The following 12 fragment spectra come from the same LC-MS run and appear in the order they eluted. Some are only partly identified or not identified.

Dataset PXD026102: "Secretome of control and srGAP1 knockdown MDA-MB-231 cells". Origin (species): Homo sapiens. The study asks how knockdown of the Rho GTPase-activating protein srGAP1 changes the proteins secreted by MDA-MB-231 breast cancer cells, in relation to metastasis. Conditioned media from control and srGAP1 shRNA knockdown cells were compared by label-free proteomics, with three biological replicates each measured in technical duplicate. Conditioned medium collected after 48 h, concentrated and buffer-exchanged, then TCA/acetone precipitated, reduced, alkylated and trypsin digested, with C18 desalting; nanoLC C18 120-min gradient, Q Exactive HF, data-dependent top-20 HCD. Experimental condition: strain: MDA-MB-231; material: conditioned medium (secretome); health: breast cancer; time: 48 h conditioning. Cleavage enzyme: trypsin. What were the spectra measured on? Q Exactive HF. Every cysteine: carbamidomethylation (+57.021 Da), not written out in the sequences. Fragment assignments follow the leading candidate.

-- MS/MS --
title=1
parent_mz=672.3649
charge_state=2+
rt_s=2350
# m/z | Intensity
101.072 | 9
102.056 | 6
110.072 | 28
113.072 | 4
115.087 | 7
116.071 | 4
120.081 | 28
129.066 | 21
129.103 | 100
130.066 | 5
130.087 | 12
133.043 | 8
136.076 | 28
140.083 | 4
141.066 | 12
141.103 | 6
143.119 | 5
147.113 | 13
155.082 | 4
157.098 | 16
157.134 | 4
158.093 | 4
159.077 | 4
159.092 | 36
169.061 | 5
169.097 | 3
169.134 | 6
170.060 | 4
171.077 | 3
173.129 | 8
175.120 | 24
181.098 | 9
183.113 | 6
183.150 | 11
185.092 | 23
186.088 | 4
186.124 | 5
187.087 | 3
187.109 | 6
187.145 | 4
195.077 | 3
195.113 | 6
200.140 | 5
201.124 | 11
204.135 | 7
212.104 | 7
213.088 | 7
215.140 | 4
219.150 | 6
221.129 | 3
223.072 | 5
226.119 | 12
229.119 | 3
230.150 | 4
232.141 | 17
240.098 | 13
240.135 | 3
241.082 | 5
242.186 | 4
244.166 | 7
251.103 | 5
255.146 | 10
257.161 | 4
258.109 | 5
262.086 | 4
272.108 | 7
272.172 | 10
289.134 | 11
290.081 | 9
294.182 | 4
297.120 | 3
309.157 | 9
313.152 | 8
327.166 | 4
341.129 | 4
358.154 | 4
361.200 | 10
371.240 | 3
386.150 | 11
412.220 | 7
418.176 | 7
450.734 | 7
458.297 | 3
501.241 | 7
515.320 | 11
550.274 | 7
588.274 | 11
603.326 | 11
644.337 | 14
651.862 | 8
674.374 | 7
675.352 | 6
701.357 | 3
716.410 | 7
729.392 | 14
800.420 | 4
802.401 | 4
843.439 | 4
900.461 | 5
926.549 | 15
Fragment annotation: y1 +R 175.120, y2 +P 272.172, y3 +V 371.240, y5 +MT 603.326, y6 +I 716.410, y8 +PI 926.549, b2 +KC 289.134, b3 +E 418.176, y1-NH3 158.093, y2-NH3 255.146, b2-NH3 272.108, imm(E) 102.056, imm(C(cam)) 133.043
Shortlist: {"KCEPIIMTVPR": "90%"}
Modified residues: only the fixed ones; Formula: C58H102N16O16S2; Bonds covered: 7 of 10; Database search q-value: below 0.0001

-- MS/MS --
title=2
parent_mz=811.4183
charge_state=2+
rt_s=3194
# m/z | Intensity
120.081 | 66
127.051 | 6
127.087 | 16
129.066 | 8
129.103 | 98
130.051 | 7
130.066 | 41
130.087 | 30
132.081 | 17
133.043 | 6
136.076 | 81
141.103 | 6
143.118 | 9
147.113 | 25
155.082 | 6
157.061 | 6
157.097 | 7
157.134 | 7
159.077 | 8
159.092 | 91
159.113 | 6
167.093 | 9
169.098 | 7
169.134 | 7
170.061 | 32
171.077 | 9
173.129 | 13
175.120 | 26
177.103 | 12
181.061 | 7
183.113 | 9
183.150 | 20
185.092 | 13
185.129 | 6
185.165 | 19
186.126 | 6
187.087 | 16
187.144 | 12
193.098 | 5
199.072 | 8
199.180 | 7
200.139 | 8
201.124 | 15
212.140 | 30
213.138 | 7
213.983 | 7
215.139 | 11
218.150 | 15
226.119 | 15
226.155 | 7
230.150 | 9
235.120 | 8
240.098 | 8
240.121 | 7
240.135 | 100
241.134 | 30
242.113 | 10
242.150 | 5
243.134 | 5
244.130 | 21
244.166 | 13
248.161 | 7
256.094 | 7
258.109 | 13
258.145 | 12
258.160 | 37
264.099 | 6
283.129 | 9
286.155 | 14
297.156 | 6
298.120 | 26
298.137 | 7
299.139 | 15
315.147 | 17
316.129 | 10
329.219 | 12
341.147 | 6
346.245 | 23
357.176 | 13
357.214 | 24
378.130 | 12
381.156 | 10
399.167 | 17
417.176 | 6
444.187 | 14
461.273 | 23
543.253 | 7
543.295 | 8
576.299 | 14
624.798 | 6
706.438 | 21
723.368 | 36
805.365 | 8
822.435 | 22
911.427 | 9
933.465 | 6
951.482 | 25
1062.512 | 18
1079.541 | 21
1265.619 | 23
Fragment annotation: y1 +K 147.113, y2 +A 218.150, y3 +K 346.245, y4 +D 461.273, y5 +D 576.299, y6 +F 723.368, y7 +V 822.435, y8 +E 951.482, y9 +Q 1079.541, y10 +W 1265.619, b3 +GSI 258.145, b4 +V 357.214, b5 +W 543.295, y1-H2O 129.103, y1-NH3 130.087, y2-H2O 200.139, y2-NH3 201.124, y3-NH3 329.219, y8-H2O 933.465, y9-NH3 1062.512, y10-NH3++ 624.798, b2-H2O 127.051, b3-H2O 240.135, a3 230.150, internal QEV 357.176, internal FDD 378.130, internal WQE 444.187, internal VWQE 543.253, imm(F) 120.081, imm(W) 159.092
Shortlist: {"GSIVWQEVFDDKAK": "99%"}
Modified residues: none; Formula: C74H112N18O23; Bonds covered: 11 of 13; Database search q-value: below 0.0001; Taxon: Homo sapiens

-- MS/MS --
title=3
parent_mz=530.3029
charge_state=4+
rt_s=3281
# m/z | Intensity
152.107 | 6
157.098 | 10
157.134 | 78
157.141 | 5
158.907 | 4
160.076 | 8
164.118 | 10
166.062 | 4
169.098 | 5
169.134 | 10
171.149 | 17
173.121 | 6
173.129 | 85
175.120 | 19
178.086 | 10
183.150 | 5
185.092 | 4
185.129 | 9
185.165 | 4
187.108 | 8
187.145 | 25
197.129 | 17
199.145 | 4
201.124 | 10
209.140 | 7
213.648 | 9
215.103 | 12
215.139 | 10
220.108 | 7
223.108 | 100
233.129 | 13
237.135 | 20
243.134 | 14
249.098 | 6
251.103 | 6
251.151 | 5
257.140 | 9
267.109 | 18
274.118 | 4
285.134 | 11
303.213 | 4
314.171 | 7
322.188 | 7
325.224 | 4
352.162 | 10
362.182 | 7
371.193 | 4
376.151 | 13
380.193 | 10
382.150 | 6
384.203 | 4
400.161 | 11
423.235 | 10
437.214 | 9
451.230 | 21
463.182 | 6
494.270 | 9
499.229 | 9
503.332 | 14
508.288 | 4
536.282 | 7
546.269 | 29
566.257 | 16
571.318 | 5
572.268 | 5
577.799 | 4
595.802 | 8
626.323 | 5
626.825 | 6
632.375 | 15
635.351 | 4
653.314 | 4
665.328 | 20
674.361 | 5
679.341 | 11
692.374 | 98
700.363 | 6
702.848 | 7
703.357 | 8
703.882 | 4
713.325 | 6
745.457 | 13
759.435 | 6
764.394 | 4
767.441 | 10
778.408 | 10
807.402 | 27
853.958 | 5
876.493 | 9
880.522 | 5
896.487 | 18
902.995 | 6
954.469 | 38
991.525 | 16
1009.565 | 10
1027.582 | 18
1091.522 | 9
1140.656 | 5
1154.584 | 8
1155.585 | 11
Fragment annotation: y7 703.357, y10 +PVK 1027.582, y11 +I 1140.656, y12++ +E 635.351, y13++ +H 703.882, y17++ 902.995, b2 +IT 215.139, y2-H2O 243.134, y3-H2O 314.171, y4-H2O 371.193, y10-H2O 1009.565, b2-H2O 197.129, a2 187.145
Shortlist: {"ITVVDALHEIPVKKGEGAEL": "90%"}
Modified residues: none; Formula: C95H160N24O30; Bonds covered: 7 of 19; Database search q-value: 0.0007; Taxon: Homo sapiens
Probable co-eluting peptide: SYSPYDMLESIRK, charge 3, m/z 530.26; its peaks: b2 251.103, y2 303.213, y6 745.457, y7 876.493, y8 991.525, y9 1154.584

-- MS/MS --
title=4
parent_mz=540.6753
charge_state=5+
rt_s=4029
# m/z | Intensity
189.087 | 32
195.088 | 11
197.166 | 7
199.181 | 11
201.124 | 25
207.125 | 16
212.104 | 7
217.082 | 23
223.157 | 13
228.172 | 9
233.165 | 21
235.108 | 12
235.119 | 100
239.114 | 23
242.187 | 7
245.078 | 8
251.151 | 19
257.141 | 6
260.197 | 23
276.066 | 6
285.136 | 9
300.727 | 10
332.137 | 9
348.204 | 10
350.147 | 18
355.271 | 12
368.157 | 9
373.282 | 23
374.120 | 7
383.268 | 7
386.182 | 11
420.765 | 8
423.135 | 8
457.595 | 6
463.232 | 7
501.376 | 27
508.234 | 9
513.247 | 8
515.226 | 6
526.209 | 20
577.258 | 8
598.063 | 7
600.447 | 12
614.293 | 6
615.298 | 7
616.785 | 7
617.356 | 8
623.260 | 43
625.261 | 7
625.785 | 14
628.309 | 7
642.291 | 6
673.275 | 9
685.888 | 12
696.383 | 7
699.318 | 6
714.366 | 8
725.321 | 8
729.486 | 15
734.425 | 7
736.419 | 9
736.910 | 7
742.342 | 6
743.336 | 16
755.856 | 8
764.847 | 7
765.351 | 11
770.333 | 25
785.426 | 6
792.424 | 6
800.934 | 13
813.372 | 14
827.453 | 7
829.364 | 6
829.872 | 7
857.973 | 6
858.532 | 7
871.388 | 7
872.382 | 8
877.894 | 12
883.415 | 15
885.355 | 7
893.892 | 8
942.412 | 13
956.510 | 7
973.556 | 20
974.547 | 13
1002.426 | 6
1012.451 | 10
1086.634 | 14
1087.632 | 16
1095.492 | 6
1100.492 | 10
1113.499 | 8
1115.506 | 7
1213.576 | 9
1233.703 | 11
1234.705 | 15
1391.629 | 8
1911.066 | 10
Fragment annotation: y2 +IK 260.197, y3 +L 373.282, y4 +K 501.376, y5 +V 600.447, y5++ 300.727, y6 +E 729.486, y7 +E 858.532, y8 +D 973.556, y9 +L 1086.634, y10 +F 1233.703, y10++ 617.356, y11++ +H 685.888, y11+++ 457.595, y12++ +T 736.419, y13++ +E 800.934, b2 +TD 217.082, y2-H2O 242.187, y3-H2O 355.271, y7-H2O++ 420.765, y13-NH3++ 792.424, a2 189.087, internal PHL 348.204, internal DPH 350.147, internal ETH 368.157, internal DEE 374.120, internal THF 386.182, internal CDF 423.135, internal DPHL 463.232, internal PHLC 508.234, internal HFLD 513.247, internal ETHF 515.226, internal HLCD 526.209, internal PHLCD 623.260, internal PHLCDF 770.333, y9 iso1 1087.632, y10 iso1 1234.705
Shortlist: {"TDPHLCDFLETHFLDEEVKLIK": "99%"}
Modified residues: only the fixed ones; Formula: C122H187N29O38S; Bonds covered: 13 of 21; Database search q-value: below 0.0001; Taxon: Homo sapiens

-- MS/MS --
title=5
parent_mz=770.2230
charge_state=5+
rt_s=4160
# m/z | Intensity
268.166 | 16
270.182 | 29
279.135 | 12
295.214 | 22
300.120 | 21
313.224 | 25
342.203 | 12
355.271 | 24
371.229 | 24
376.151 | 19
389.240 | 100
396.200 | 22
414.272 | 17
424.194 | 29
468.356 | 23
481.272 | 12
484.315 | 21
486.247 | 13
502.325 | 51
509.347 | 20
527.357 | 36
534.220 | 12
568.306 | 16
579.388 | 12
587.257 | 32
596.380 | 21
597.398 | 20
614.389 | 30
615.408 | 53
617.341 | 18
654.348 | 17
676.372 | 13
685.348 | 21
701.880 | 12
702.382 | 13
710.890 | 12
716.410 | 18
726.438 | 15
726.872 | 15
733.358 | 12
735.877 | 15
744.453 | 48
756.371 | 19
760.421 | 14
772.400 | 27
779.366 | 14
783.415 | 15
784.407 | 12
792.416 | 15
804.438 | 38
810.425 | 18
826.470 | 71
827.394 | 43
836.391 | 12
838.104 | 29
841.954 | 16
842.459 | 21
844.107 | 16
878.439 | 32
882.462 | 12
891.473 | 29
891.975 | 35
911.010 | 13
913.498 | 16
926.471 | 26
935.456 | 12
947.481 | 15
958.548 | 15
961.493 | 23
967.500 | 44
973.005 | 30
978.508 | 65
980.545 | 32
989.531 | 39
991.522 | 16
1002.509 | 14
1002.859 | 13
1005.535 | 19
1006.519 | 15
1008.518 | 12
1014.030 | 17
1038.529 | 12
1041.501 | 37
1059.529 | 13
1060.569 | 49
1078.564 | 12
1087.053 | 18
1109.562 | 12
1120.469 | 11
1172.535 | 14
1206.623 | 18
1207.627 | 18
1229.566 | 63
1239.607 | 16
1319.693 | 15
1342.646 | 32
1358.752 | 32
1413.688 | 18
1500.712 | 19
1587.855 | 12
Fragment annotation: y3 +KLE 389.240, y4 +L 502.325, y5 +L 615.408, y6 +E 744.453, y8 +DV 958.548, y16++ 911.010, y30+++ 1078.564, b3 +AKL 313.224, b4 +T 414.272, b5 +I 527.357, b6 +S 614.389, b8 +PD 826.470, b9 +Y 989.531, b10 +A 1060.569, b14++ 726.872, b20++ 1014.030, b24+++ 810.425, b25+++ +T 844.107, y3-H2O 371.229, y4-H2O 484.315, y5-H2O 597.398, y6-H2O 726.438, b3-H2O 295.214, b5-H2O 509.347, b6-H2O 596.380, internal PGI 268.166, internal SPD 300.120, internal VEL 342.203, internal LLK 355.271, internal PDY 376.151, internal LLKL 468.356, internal PPHATL 617.341
Shortlist: {"AKLTISPDYAYGATGHPGIIPPHATLVFDVELLKLE": "90%"}
Modified residues: none; Formula: C180H280N42O51; Bonds covered: 16 of 35; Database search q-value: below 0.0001

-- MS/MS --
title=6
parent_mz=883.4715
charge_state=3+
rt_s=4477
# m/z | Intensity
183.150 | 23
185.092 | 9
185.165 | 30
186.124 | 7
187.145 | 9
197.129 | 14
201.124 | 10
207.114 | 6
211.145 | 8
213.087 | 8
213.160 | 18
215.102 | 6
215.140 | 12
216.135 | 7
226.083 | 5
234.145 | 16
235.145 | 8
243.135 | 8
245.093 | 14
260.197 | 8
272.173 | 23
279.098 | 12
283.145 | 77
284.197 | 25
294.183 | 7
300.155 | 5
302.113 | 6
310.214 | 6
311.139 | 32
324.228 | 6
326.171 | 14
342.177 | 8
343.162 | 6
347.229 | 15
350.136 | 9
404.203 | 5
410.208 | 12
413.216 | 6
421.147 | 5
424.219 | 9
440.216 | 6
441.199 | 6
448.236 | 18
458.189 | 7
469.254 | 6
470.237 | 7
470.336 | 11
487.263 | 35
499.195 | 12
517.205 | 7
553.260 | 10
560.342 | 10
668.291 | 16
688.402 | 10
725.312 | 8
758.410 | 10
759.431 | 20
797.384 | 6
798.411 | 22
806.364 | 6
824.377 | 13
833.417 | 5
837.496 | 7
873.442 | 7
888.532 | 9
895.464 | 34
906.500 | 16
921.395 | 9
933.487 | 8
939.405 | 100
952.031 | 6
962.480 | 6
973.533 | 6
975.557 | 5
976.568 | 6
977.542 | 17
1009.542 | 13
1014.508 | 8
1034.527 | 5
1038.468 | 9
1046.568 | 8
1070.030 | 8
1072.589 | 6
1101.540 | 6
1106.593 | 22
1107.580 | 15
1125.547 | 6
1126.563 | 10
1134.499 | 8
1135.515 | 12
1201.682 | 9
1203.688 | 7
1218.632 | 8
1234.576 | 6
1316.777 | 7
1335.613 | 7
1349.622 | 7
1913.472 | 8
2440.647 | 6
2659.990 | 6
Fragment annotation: y4 487.263, y7 +PVD 798.411, y8 +P 895.464, y8++ 448.236, y10 +ET 1125.547, y16++ 962.480, y18++ +NT 1070.030, y19++ +L 1126.563, y21++ +AL 1218.632, b2 +LV 213.160, b3 +A 284.197, y3-NH3 342.177, y4-H2O 469.254, y4-NH3 470.237, a2 185.165, internal PPV 294.183, internal VDQ 343.162, internal PVDQ 440.216
Shortlist: {"LVALLNTLDRWIDETPPVDQPSR": "90%"}
Modified residues: none; Formula: C118H190N32O37; Bonds covered: 9 of 22; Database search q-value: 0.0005; Taxon: Homo sapiens

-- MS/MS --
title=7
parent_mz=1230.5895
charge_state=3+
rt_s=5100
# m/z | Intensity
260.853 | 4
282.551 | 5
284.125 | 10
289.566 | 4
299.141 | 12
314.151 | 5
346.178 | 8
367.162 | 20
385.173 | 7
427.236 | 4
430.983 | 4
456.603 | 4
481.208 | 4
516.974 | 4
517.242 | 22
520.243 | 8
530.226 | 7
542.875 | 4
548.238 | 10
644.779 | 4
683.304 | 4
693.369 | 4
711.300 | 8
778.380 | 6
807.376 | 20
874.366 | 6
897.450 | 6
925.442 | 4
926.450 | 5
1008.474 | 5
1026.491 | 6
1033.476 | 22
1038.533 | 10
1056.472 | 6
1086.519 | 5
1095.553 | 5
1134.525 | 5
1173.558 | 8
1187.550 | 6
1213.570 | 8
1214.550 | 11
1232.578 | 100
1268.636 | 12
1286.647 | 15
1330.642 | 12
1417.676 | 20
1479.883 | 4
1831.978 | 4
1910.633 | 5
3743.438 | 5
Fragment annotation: y7 807.376, y9 +PE 1033.476, y9++ 517.242, y10 +T 1134.525, y12 +VP 1330.642, y13 +S 1417.676, b3 +FTP 346.178, b6 +FSL 693.369, b8 +GF 897.450, b9 +E 1026.491, b10 +F 1173.558, b11 +L 1286.647, y11-H2O 1213.570, y11-NH3 1214.550, b9-H2O 1008.474, b11-H2O 1268.636, internal PGE 284.125, internal PGET 385.173, internal GFEF 481.208, internal PGETY 548.238, internal PGETYY 711.300
Shortlist: {"FTPFSLGFEFLPGETYYYISVPTPESSGQCLR": "90%"}
Modified residues: only the fixed ones; Formula: C173H245N37O51S; Bonds covered: 11 of 31; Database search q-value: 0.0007; Taxon: Homo sapiens

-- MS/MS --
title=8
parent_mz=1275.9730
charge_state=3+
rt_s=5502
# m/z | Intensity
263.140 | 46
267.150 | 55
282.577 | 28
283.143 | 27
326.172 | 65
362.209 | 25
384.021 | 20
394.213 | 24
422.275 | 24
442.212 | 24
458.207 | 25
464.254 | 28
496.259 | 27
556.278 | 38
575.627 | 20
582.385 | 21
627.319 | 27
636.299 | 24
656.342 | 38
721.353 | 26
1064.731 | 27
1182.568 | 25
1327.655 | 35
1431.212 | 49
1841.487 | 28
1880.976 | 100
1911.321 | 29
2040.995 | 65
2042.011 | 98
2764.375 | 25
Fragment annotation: y3 +FKK 422.275, y11 1327.655, y16 1880.976, y17 +C 2040.995, b2 +YV 263.140, b3 +V 362.209, b5 +FF 656.342, internal PLD 326.172, internal VFF 394.213, internal FFF 442.212, internal FFY 458.207, internal PLDFTF 721.353, y17 iso1 2042.011
Shortlist: {"YVVFFFYPLDFTFVCPTEIIAFSDRAEEFKK": "60%"}

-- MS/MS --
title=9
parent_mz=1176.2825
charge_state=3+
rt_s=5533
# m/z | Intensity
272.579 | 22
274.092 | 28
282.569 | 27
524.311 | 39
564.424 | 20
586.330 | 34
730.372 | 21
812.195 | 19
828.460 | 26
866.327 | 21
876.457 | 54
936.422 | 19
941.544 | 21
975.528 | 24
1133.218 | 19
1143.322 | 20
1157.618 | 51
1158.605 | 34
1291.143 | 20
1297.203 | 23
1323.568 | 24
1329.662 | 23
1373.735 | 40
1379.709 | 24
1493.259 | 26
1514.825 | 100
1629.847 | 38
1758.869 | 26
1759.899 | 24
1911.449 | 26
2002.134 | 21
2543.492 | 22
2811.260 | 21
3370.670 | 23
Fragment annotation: y5 586.330, y7 +LE 828.460, y8 +I 941.544, y10 +SE 1157.618, y13 +PFI 1514.825, y14 +D 1629.847, y15 +E 1758.869, y23++ 1329.662, y26++ +LDV 1493.259, b5-H2O 524.311, b16-NH3++ 876.457, internal PIFKED 730.372
Shortlist: {"LDITVLDVNDNAPIFKEDPFISEILENLSPR": "90%"}
Modified residues: none; Formula: C159H252N38O52; Bonds covered: 9 of 30; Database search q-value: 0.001; Taxon: Homo sapiens

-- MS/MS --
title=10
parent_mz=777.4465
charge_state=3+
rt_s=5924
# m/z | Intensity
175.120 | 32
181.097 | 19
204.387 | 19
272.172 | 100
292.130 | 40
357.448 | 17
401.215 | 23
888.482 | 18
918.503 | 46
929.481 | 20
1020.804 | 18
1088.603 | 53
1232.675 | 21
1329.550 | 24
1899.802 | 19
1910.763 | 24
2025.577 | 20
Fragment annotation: y1 +R 175.120, y2 +P 272.172, y3 +E 401.215, y7 918.503, y9 +GL 1088.603, b2 +YQ 292.130
Shortlist: {"YQVLLDGLVLQGLYQLLEPR": "90%"}
Modified residues: none; Formula: C109H176N26O30; Bonds covered: 6 of 19; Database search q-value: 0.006; Taxon: Homo sapiens

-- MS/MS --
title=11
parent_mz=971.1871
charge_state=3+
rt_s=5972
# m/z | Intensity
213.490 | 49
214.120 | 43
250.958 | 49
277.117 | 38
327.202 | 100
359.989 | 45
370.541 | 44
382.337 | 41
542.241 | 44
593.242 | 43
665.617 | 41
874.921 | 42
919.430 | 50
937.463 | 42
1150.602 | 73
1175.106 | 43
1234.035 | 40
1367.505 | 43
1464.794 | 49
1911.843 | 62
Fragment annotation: y10 1150.602, b2 +NV 214.120, b3 +L 327.202, y8-NH3 919.430
Shortlist: {"NVLIFDLGGGTFDVSILTIEDGIFEVK": "60%"}

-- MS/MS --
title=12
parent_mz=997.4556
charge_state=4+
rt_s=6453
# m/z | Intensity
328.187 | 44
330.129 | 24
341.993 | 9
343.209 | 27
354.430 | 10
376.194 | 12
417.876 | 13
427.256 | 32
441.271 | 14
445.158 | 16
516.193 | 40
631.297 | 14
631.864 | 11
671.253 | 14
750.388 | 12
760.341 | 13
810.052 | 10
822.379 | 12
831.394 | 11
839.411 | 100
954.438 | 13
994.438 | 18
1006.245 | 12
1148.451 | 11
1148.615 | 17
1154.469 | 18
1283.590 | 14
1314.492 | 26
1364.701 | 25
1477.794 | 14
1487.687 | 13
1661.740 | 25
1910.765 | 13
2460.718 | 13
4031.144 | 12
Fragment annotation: y3 +PAR 343.209, y5 +CQ 631.297, y6 +E 760.341, y8 +SF 994.438, y9 +C 1154.469, y10 +C 1314.492, b4 445.158, b5 +A 516.193, internal IVD 328.187, internal AEE 330.129
Shortlist: {"DAEEAISQTIDTIVDM(+15.99)IKNNVEQVCCSFECQPAR": "60%"}